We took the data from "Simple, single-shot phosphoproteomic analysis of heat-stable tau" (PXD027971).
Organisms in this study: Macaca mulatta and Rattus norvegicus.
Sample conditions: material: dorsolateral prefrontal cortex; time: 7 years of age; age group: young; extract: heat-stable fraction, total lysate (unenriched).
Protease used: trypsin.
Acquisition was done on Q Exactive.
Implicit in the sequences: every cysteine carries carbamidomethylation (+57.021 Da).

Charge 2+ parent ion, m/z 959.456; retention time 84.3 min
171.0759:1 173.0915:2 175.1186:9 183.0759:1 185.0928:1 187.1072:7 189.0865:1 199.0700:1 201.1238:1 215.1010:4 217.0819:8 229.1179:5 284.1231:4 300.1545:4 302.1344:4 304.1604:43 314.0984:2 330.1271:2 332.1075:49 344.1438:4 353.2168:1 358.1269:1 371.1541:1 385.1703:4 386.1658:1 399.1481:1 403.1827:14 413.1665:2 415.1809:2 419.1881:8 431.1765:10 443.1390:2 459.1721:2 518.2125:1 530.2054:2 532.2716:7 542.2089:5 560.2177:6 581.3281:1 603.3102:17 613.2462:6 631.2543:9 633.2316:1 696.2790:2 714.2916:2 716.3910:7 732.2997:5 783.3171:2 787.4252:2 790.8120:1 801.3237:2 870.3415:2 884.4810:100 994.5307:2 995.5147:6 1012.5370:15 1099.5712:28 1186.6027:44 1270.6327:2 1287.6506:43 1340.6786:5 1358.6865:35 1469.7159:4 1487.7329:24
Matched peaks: {"y1": 175.1186, "y2": 304.1604, "y3": 419.1881, "y4": 532.2716, "y5": 603.3102, "y6": 716.3910, "y7": 787.4252, "y8": 884.4810, "y9": 1012.5370, "y10": 1099.5712, "y11": 1186.6027, "y12": 1287.6506, "y13": 1358.6865, "y14": 1487.7329, "b2": 217.0819, "b3": 332.1075, "b4": 431.1765, "b5": 560.2177, "b6": 631.2543, "b7": 732.2997, "y9-H2O": 994.5307, "y9-NH3": 995.5147, "y12-NH3": 1270.6327, "y13-H2O": 1340.6786, "y14-H2O": 1469.7159, "b2-H2O": 199.0700, "b3-H2O": 314.0984, "b4-H2O": 413.1665, "b5-H2O": 542.2089, "b6-H2O": 613.2462, "b7-H2O": 714.2916, "b8-H2O": 801.3237, "a2": 189.0865, "a4": 403.1827, "internal AT": 173.0915, "internal DV-CO": 187.1072, "internal VE-CO": 201.1238, "internal DV": 215.1010, "internal VE": 229.1179, "internal EAT-H2O": 284.1231, "internal VEA": 300.1545, "internal EAT": 302.1344, "internal DDV": 330.1271, "internal DVE": 344.1438, "internal PALA": 353.2168, "internal DVEA": 415.1809, "internal DDVE": 459.1721, "internal PALALD": 581.3281}
Best match: TDDVEATSSQPALALDER - 0.99
PTMs: none
Chemical formula: C78H128N22O34
Precursor neutral mass: 1916.897 Da
Order not shown by the fragments: T1-D2